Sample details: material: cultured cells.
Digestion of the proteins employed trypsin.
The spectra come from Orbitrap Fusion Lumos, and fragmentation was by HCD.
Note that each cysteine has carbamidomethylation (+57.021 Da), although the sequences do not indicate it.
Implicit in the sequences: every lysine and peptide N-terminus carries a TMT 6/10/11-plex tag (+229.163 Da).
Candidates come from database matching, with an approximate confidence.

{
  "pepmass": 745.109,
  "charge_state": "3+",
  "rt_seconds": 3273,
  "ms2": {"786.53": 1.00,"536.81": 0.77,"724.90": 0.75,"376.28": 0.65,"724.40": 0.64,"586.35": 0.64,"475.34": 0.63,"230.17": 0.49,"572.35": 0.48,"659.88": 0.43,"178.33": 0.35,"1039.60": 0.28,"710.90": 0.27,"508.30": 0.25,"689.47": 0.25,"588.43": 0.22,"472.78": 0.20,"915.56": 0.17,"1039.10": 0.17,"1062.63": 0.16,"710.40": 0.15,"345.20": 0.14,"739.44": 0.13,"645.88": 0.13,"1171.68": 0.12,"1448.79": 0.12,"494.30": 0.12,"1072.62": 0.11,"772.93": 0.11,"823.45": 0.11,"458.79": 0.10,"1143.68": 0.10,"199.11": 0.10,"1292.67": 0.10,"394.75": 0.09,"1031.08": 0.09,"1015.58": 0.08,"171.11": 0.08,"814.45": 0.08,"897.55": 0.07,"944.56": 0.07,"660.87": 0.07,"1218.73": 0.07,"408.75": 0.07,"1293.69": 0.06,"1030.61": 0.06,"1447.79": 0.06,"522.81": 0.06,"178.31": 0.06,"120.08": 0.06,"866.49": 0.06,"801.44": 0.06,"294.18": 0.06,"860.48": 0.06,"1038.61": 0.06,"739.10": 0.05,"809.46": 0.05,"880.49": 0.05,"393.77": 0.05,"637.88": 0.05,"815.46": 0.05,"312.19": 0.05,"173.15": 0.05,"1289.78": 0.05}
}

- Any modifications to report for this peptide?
  No, none to report.

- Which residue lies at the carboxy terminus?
  K, lysine.

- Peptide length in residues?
  Number of residues: 14.

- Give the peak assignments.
  y5 786.53; b6(2+) 536.81; b9(2+) M+1 724.90; y1 376.28; b9(2+) 724.40; b7(2+) 586.35; y2 475.34; tag ion 230.17; y8-18(2+) 572.35; b8(2+) 659.88; b5(2+) 508.30; y4 689.47; y3 588.43; b4(2+) 472.78; y6 915.56; y7 1062.63; b1 345.20; precursor-17(3+) 739.44; b7 1171.68; b6 1072.62; b10(2+) 772.93; b11(2+) 823.45; a7 1143.68; internal PT 199.11; b5 1015.58; internal PT-28 171.11; b11-18(2+) 814.45; b4 944.56; y9 1218.73; b3(2+) 408.75; b9 1447.79; y7-18(2+) 522.81; immonium F 120.08; internal PTI-18 294.18; precursor-18(3+) 739.10; y5(2+) 393.77; internal PTI 312.19; y10 1289.78

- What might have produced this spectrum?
  DNKQAGVFEPTIVK, confident

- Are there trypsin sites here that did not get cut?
  Count: 1. Location: after K3.

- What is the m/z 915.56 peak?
  The peak at m/z 915.56 comes from y6, that is, the last 6 residues (EPTIVK), charge 1+.

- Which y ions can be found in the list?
  y1, y2, y3, y4, y5, y6, y7, y9 and y10.